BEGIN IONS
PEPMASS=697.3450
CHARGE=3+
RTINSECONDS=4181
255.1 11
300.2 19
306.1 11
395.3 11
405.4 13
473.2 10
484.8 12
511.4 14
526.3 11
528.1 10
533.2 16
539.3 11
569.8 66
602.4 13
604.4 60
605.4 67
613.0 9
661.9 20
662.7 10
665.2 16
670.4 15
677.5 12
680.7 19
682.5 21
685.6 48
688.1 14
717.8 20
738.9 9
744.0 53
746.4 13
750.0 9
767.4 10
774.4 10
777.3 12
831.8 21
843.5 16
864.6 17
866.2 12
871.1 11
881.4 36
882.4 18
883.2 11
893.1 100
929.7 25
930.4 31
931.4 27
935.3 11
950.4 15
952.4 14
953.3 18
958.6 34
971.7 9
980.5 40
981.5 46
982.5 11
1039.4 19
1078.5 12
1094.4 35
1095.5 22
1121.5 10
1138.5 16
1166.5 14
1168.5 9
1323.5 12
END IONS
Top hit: ITIDPDDPTAVANYAQVMR - 99%
Monoisotopic mass: 2089.0150 Da | Precursor mass error: -0.9 ppm | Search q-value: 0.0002 | Precursor neutral mass: 2089.013 Da | Residues the ladder does not order: I1-T9
Assignments: y2 (306.1), y3 (405.4), y4 (533.2), y5 (604.4), y6 (767.4), y7 (881.4), y8 (952.4), y9 2+ (526.3), b9 2+ (484.8), b10 (1039.4), b11 (1138.5), b11 2+ (569.8), b12 2+ (605.4), b13 (1323.5), b14 2+ (744.0), b16 2+ (843.5), b17 2+ (893.1), b18 2+ (958.6), b10-H2O 2+ (511.4), a3 (300.2), y7 isotope (882.4)

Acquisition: Peptides were produced with trypsin as the protease. Note that fragmentation was by CID. MS2 resolution: low (0.5 m/z tolerance).